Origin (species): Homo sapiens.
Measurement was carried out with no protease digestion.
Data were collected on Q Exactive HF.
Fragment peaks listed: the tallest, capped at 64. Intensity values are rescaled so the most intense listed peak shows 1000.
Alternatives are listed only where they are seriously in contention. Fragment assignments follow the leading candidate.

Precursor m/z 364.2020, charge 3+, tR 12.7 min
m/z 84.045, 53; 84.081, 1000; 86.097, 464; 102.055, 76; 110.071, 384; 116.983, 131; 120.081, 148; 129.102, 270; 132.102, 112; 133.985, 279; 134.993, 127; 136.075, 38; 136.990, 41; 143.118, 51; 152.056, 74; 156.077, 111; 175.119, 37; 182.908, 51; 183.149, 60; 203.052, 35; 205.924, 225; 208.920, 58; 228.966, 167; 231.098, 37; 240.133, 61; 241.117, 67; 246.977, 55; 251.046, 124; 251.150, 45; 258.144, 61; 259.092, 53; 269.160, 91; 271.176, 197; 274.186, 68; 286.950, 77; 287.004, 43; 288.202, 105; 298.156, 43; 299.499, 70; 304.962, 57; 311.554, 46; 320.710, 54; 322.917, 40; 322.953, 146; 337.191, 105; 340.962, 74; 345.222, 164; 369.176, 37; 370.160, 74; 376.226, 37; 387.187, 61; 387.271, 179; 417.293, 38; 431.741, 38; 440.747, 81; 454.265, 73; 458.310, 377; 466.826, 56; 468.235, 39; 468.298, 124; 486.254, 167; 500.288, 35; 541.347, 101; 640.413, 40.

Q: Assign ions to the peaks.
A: 132.10 y1 +L | 288.20 y2 +R | 387.27 y3 +V | 458.31 y4 +A | 258.14 b2 +KE | 387.19 b3 +E | 486.25 b4 +V | 271.18 y2-NH3 | 541.35 y5-CH4SO | 640.41 y6-CH4SO | 240.13 b2-H2O | 241.12 b2-NH3 | 369.18 b3-H2O | 370.16 b3-NH3 | 84.05 Imm-E-H2O | 84.08 Imm-K-NH3 | 86.10 Imm-L/I | 102.06 Imm-E

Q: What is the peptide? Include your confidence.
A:
  KEEVM(ox)AVRL	99%

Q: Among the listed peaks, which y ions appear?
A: y1, y2, y3 and y4.